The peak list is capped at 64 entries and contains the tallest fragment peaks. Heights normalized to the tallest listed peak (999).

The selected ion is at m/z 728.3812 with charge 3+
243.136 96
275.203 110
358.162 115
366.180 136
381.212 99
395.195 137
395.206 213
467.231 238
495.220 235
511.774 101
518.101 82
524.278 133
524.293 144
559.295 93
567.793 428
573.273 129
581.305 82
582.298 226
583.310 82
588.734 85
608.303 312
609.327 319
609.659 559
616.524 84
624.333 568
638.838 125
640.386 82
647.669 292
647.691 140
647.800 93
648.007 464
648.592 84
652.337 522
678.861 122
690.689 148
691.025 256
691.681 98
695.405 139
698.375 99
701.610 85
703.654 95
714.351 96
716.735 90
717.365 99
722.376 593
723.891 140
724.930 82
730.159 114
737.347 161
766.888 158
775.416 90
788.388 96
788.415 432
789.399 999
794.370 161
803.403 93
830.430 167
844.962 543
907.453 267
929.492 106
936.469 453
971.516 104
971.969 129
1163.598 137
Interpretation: LEDHLEGIINIFHQYSVR
Conf.: 99%
Mods: none
Formula: C99H151N27O29
Calculated monoisotopic mass: 2182.1171 Da
Matched intensity: 71%
Protein match: Protein S100-A12 (S100A12, P79105)
Organism: Bos taurus
Stretches of unproven order: Y15-R18
Fragment ions:
* 243.136 = b2
* 358.162 = b3
* 366.180 = int DHL
* 395.206 = y6++
* 495.220 = b4
* 524.278 = y4
* 567.793 = b10++
* 582.298 = y9++
* 608.303 = b5
* 609.327 = y15+++
* 609.659 = y15+++ isotope
* 624.333 = b11++
* 638.838 = y10++
* 647.669 = y16+++
* 648.007 = y16+++ isotope
* 652.337 = y5
* 690.689 = y17+++
* 691.025 = y17+++ isotope
* 722.376 = precursor-H2O+++
* 723.891 = y12++
* 737.347 = b6
* 788.415 = y13++
* 789.399 = y6
* 794.370 = b7
* 830.430 = b14++
* 844.962 = y14++
* 907.453 = b8
* 936.469 = y7
* 1163.598 = y9

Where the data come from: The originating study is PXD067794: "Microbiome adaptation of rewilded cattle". The material is from Bos taurus. Sample details: material: feces; setting: rewilded free-ranging herd, forest and coastal foraging; extract: microbial cell protein, in-gel tryptic digest. Enzyme: trypsin. Spectrometer: timsTOF Pro.